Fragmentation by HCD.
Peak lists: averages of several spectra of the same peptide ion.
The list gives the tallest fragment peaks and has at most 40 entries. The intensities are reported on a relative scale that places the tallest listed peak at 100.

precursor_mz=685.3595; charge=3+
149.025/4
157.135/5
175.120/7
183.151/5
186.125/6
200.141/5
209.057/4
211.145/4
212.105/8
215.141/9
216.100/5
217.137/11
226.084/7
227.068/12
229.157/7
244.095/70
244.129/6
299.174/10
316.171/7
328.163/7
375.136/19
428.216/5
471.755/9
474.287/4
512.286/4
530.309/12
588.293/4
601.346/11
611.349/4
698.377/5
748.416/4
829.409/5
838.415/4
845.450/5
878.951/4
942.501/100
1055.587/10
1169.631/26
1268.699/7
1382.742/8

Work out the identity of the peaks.
y(1)+ = 175.120 | internal IP-CO = 183.151 | internal IP = 211.145 | a(2)+ = 216.100 | b(2)-H2O+ = 226.084 | b(2)-NH3+ = 227.068 | b(2)+ = 244.095 | internal ALN = 299.174 | internal MLA = 316.171 | internal NVN = 328.163 | b(3)+ = 375.136 | y(7)++ = 471.755 | y(3)+ = 474.287 | y(4)+ = 611.349 | y(5)+ = 698.377 | y(12)++ = 748.416 | y(6)+ = 845.450 | y(7)+ = 942.501 | y(8)+ = 1055.587 | y(9)+ = 1169.631 | y(10)+ = 1268.699 | y(11)+ = 1382.742

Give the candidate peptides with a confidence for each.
{"DQMLALNVNIPFSHWLR": 0.99}

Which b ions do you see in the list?
b2 and b3.

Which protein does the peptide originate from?
Outer membrane usher protein FimD (fimD, P30130), residues 591 to 607.